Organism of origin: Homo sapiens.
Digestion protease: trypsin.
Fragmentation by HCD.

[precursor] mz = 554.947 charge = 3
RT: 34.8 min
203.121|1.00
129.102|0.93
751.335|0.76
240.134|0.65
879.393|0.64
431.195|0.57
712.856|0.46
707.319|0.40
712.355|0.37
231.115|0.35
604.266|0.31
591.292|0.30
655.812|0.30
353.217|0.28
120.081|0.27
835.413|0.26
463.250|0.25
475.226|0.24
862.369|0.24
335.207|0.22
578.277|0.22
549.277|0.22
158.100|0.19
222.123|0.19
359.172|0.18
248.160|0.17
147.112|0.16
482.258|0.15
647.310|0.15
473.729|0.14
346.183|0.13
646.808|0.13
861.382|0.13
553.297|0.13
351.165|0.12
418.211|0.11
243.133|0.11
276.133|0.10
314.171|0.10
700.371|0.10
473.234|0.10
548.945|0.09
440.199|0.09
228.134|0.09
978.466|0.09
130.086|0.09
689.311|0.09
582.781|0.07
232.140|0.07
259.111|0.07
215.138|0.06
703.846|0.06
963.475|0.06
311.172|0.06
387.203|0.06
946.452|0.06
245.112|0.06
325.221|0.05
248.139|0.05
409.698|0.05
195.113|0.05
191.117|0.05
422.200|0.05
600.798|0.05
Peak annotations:
ion	m/z
F immonium	120.08
y1-H2O	129.10
y1-NH3	130.09
y1	147.11
internal-LE-CO	215.14
b2-H2O	222.12
b2	240.13
internal-LE	243.13
internal-FQ-CO	248.14
y2	248.16
internal-FQ	276.13
internal-LEA	314.17
a3	325.22
b3-H2O	335.21
b3	353.22
y7-NH3++	409.70
y7++	418.21
y4	463.25
y8-H2O++	473.23
y8-NH3++	473.73
b4	482.26
parent-H2O+++	548.95
parent-NH3+++	549.28
b5	553.30
y5	578.28
y10-NH3++	582.78
y10++	591.29
b10++	600.80
y11-H2O++	646.81
y11-H2O++ iso1	647.31
y11++	655.81
y6-H2O	689.31
b6	700.37
y12-NH3++	703.85
y6	707.32
y12++	712.36
y12++ iso1	712.86
y7	835.41
y8-NH3	946.45
y8	963.48
Candidate peptides: {"[Gln->pyro-Glu]-QKLEAFQKEDSQTK": 0.99}
Modifications: cyclisation to pyroglutamate on the N-terminus
Monoisotopic mass: 1661.8261 Da
Organism: Homo sapiens
Precursor neutral mass: 1661.819 Da